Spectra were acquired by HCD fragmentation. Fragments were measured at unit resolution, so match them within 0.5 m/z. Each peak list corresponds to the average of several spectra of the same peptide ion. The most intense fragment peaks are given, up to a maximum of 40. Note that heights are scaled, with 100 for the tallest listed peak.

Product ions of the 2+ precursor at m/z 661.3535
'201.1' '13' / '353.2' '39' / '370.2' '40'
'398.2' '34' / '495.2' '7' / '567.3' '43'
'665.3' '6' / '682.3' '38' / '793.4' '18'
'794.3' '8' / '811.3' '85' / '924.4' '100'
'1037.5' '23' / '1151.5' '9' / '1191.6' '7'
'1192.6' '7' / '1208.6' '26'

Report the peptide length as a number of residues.
It contains 12 residues.

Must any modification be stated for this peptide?
No modifications to list.

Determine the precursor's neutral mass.
1320.692 Da; that is (m/z − 1.00728) times 2.

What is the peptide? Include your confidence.
LGNLLEDGLSYK (0.99)

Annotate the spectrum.
mz,ion
370.2,a4
398.2,b4
567.3,y5
665.3,y6-NH3
682.3,y6
793.4,y7-H2O
811.3,y7
924.4,y8
1037.5,y9
1151.5,y10
1191.6,y11-NH3
1208.6,y11